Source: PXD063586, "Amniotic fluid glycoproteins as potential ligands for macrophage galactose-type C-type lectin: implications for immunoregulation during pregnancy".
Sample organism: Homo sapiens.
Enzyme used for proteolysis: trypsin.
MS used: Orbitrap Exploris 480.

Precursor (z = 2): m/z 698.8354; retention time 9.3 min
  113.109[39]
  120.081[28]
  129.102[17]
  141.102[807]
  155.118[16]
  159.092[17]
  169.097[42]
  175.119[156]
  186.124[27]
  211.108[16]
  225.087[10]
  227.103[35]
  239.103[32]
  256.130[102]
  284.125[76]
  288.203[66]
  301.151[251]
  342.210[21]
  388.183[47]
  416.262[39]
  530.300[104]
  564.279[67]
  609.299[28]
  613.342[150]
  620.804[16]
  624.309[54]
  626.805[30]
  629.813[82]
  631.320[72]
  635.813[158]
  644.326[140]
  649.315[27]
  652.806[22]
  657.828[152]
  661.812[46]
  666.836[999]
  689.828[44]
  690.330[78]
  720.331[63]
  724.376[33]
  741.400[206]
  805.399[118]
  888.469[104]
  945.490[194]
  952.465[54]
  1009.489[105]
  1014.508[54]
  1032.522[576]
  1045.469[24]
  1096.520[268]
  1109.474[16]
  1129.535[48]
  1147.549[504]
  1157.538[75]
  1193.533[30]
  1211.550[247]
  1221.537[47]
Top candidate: K[Carbamidomethyl]DSGFQM[Oxidation]NQLR, about even, 45%; alternatively [Carbamidomethyl]-KDSGFQM[Oxidation]NQLR, about even, 40%
The fragments leave the site open.
Taxon: Homo sapiens | Measured neutral mass: 1395.656 Da
Peak assignments (first sequence): 120.081 [immonium F]; 175.119 [y(1)]; 284.125 [b(2)-NH3]; 288.203 [y(2)]; 301.151 [b(2)]; 388.183 [b(3)]; 416.262 [y(3)]; 530.300 [y(4)]; 613.342 [y(5)-CH4SO]; 666.836 [p-CH4SO++]; 689.828 [p-H2O++]; 720.331 [b(6)]; 741.400 [y(6)-CH4SO]; 805.399 [y(6)]; 888.469 [y(7)-CH4SO]; 945.490 [y(8)-CH4SO]; 952.465 [y(7)]; 1009.489 [y(8)]; 1032.522 [y(9)-CH4SO]; 1045.469 [b(9)-CH4SO]; 1096.520 [y(9)]; 1109.474 [b(9)]; 1147.549 [y(10)-CH4SO]; 1193.533 [y(10)-H2O]; 1211.550 [y(10)]